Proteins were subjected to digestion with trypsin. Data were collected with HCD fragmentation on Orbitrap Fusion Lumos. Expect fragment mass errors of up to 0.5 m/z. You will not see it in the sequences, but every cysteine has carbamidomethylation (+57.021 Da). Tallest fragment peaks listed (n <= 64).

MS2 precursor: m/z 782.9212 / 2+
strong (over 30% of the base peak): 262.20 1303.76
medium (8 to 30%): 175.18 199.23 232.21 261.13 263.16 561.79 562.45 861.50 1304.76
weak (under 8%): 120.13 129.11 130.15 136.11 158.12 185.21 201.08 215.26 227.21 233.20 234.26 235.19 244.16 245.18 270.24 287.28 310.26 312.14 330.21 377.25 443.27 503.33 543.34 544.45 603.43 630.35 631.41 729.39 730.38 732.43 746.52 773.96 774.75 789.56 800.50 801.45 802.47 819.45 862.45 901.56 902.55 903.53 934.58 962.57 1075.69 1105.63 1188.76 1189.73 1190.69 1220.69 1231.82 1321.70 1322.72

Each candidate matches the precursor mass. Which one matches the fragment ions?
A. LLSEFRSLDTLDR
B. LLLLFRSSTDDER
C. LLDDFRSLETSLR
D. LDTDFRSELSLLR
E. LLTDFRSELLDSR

Option E. b and y ions that find a matching peak: 7 for A, 3 for B, 3 for C, 3 for D and 14 for E.

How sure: 99%
Assigned peaks: 120.13 (immonium F), 158.12 (y1-NH3), 175.18 (y1), 199.23 (a2), 227.21 (b2), 244.16 (y2-H2O), 245.18 (y2-NH3), 262.20 (y2), 310.26 (b3-H2O), 377.25 (y3), 443.27 (b4), 561.79 (y9^2+), 562.45 (a5), 603.43 (y5), 729.39 (b6-NH3), 732.43 (y6), 746.52 (b6), 773.96 (parent-H2O^2+), 801.45 (y7-H2O), 819.45 (y7), 934.58 (a8), 962.57 (b8), 1075.69 (b9), 1105.63 (y9-NH3), 1188.76 (b10), 1220.69 (y10-NH3), 1303.76 (b11), 1304.76 (b11 isotope), 1321.70 (y11-NH3), 1322.72 (y11-NH3 isotope)